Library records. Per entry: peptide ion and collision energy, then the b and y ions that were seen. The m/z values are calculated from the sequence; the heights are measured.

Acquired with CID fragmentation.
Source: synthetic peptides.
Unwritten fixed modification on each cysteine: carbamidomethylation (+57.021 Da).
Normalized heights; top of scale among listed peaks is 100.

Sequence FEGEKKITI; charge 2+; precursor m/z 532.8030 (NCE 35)
233.15 : 36 <y(2)>
277.12 : 67 <b(2)>
296.14 : 1 <b(5) 2+>
301.72 : 6 <y(5) 2+>
334.14 : 9 <b(3)>
346.23 : 3 <y(3)>
360.19 : 3 <b(6) 2+>
366.24 : 2 <y(6) 2+>
394.75 : 97 <y(7) 2+>
416.73 : 19 <b(7) 2+>
459.27 : 38 <y(8) 2+>
463.18 : 16 <b(4)>
467.26 : 61 <b(8) 2+>
474.33 : 18 <y(4)>
591.28 : 4 <b(5)>
602.42 : 34 <y(5)>
719.37 : 21 <b(6)>
731.47 : 7 <y(6)>
788.49 : 100 <y(7)>
832.46 : 52 <b(7)>
917.53 : 6 <y(8)>
933.50 : 9 <b(8)>

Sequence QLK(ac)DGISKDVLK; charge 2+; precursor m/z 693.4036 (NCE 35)
242.15 : 22 <b(2)>
260.20 : 14 <y(2)>
345.21 : 6 <y(6) 2+>
349.20 : 3 <b(6) 2+>
359.27 : 36 <y(3)>
412.26 : 24 <b(3)>
430.27 : 18 <y(8) 2+>
456.76 : 6 <b(8) 2+>
474.29 : 21 <y(4)>
514.27 : 7 <b(9) 2+>
527.28 : 24 <b(4)>
563.81 : 16 <b(10) 2+>
572.83 : 93 <y(10) 2+>
584.30 : 42 <b(5)>
602.39 : 23 <y(5)>
620.35 : 18 <b(11) 2+>
629.37 : 49 <y(11) 2+>
689.42 : 2 <y(6)>
697.39 : 5 <b(6)>
784.42 : 6 <b(7)>
802.50 : 35 <y(7)>
859.52 : 100 <y(8)>
912.51 : 8 <b(8)>
974.55 : 72 <y(9)>
1027.54 : 15 <b(9)>
1126.61 : 27 <b(10)>
1144.66 : 43 <y(10)>
1239.69 : 35 <b(11)>
1257.74 : 9 <y(11)>

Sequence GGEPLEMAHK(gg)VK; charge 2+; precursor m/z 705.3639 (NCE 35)
246.18 : 1 <y(2)>
341.15 : 1 <b(4)>
454.23 : 2 <b(5)>
478.75 : 3 <y(7) 2+>
488.32 : 9 <y(3)>
535.29 : 2 <y(8) 2+>
582.78 : 2 <b(10) 2+>
583.82 : 100 <y(9) 2+>
625.38 : 15 <y(4)>
632.31 : 6 <b(11) 2+>
648.34 : 7 <y(10) 2+>
676.85 : 5 <y(11) 2+>
696.42 : 27 <y(5)>
714.31 : 2 <b(7)>
785.35 : 4 <b(8)>
827.46 : 18 <y(6)>
922.41 : 6 <b(9)>
956.50 : 13 <y(7)>
1069.58 : 3 <y(8)>
1164.55 : 4 <b(10)>
1166.64 : 6 <y(9)>
1263.61 : 8 <b(11)>

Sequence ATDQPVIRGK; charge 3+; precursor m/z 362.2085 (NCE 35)
173.09 : 10 <b(2)>
335.22 : 6 <y(6) 2+>
399.25 : 11 <y(7) 2+>
456.77 : 100 <y(8) 2+>
473.32 : 2 <y(4)>
507.29 : 20 <y(9) 2+>
669.44 : 3 <y(6)>

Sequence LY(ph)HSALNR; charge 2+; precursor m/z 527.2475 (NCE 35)
175.12 : 11 <y(1)>
289.16 : 18 <y(2)>
349.19 : 85 <y(6) 2+>
357.12 : 49 <b(2)>
383.17 : 2 <b(6) 2+>
402.25 : 27 <y(3)>
440.19 : 3 <b(7) 2+>
470.71 : 43 <y(7) 2+>
473.28 : 48 <y(4)>
494.18 : 55 <b(3)>
560.32 : 77 <y(5)>
581.21 : 22 <b(4)>
652.25 : 15 <b(5)>
697.37 : 100 <y(6)>
765.33 : 22 <b(6)>
879.38 : 16 <b(7)>
940.40 : 2 <y(7)>

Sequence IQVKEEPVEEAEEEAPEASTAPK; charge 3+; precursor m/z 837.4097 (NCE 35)
244.17 : 2 <y(2)>
315.20 : 2 <y(3)>
400.71 : 5 <y(8) 2+>
416.25 : 1 <y(4)>
436.23 : 1 <y(9) 2+>
503.28 : 5 <y(5)>
526.78 : 2 <b(9) 2+>
574.32 : 3 <y(6)>
591.31 : 3 <b(10) 2+>
598.36 : 2 <b(5)>
626.82 : 6 <b(11) 2+>
665.31 : 1 <y(13) 2+>
691.35 : 11 <b(12) 2+>
703.36 : 2 <y(7)>
727.40 : 6 <b(6)>
729.83 : 2 <y(14) 2+>
755.87 : 21 <b(13) 2+>
794.35 : 3 <y(15) 2+>
800.41 : 100 <y(8)>
820.39 : 39 <b(14) 2+>
855.91 : 50 <b(15) 2+>
871.45 : 29 <y(9)>
892.42 : 3 <y(17) 2+>
904.43 : 2 <b(16) 2+>
923.52 : 4 <b(8)>
968.95 : 1 <b(17) 2+>
1000.49 : 15 <y(10)>
1004.47 : 9 <b(18) 2+>
1047.99 : 4 <b(19) 2+>
1052.56 : 4 <b(9)>
1098.51 : 6 <b(20) 2+>
1129.54 : 8 <y(11)>
1134.03 : 27 <b(21) 2+>
1135.04 : 12 <y(21) 2+>
1181.60 : 3 <b(10)>
1182.56 : 3 <b(22) 2+>
1252.64 : 4 <b(11)>
1258.58 : 3 <y(12)>
1381.68 : 3 <b(12)>
1710.81 : 2 <b(15)>

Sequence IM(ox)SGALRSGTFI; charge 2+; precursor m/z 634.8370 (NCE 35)
261.13 : 15 <b(2)>
279.17 : 13 <y(2)>
348.16 : 5 <b(3)>
405.18 : 3 <b(4)>
432.75 : 3 <y(8) 2+>
437.24 : 2 <y(4)>
476.22 : 10 <b(5)>
495.76 : 10 <b(10) 2+>
504.78 : 5 <y(10) 2+>
524.27 : 12 <y(5)>
569.29 : 100 <b(11) 2+>
578.29 : 21 <y(11) 2+>
589.30 : 9 <b(6)>
680.37 : 25 <y(6)>
745.40 : 18 <b(7)>
793.46 : 21 <y(7)>
832.43 : 5 <b(8)>
864.49 : 6 <y(8)>
889.46 : 6 <b(9)>
921.52 : 17 <y(9)>
990.50 : 33 <b(10)>
1008.55 : 99 <y(10)>
1137.57 : 5 <b(11)>
1155.58 : 3 <y(11)>

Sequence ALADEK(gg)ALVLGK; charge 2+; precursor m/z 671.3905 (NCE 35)
204.13 : 15 <y(2)>
256.17 : 4 <b(3)>
317.22 : 52 <y(3)>
371.19 : 5 <b(4)>
416.29 : 38 <y(4)>
421.78 : 2 <y(7) 2+>
486.30 : 9 <y(8) 2+>
500.24 : 4 <b(5)>
513.28 : 2 <b(9) 2+>
529.37 : 21 <y(5)>
543.81 : 23 <y(9) 2+>
579.33 : 100 <y(10) 2+>
600.41 : 39 <y(6)>
635.87 : 10 <y(11) 2+>
742.37 : 19 <b(6)>
813.41 : 11 <b(7)>
842.55 : 27 <y(7)>
926.49 : 25 <b(8)>
971.59 : 20 <y(8)>
1025.56 : 46 <b(9)>
1086.62 : 26 <y(9)>
1138.65 : 42 <b(10)>
1157.65 : 24 <y(10)>
1195.67 : 7 <b(11)>

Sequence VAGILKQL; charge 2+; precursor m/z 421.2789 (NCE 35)
132.10 : 23 <y(1)>
171.11 : 35 <b(2)>
228.13 : 10 <b(3)>
260.16 : 10 <y(2)>
291.70 : 1 <b(6) 2+>
307.72 : 4 <y(5) 2+>
336.23 : 8 <y(6) 2+>
341.22 : 67 <b(4)>
355.73 : 61 <b(7) 2+>
371.74 : 5 <y(7) 2+>
388.26 : 34 <y(3)>
454.30 : 16 <b(5)>
501.34 : 80 <y(4)>
582.40 : 11 <b(6)>
614.42 : 8 <y(5)>
671.45 : 100 <y(6)>
710.46 : 54 <b(7)>
742.48 : 11 <y(7)>

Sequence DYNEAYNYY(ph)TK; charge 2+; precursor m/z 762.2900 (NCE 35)
248.16 : 6 <y(2)>
279.10 : 6 <b(2)>
393.14 : 9 <b(3)>
491.19 : 49 <y(3)>
522.18 : 28 <b(4)>
593.22 : 37 <b(5)>
623.24 : 58 <y(9) 2+>
654.25 : 29 <y(4)>
704.78 : 9 <y(10) 2+>
756.28 : 1 <b(6)>
768.30 : 18 <y(5)>
870.33 : 9 <b(7)>
931.36 : 100 <y(6)>
1002.40 : 94 <y(7)>
1033.39 : 21 <b(8)>
1131.44 : 21 <y(8)>
1245.48 : 18 <y(9)>
1276.42 : 12 <b(9)>
1377.47 : 5 <b(10)>

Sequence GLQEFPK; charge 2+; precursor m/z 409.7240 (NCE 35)
147.11 : 2 <y(1)>
171.11 : 24 <b(2)>
244.17 : 13 <y(2)>
299.17 : 11 <b(3)>
324.67 : 77 <y(5) 2+>
381.21 : 2 <y(6) 2+>
391.23 : 8 <y(3)>
428.21 : 5 <b(4)>
520.28 : 36 <y(4)>
575.28 : 11 <b(5)>
648.34 : 100 <y(5)>
672.34 : 4 <b(6)>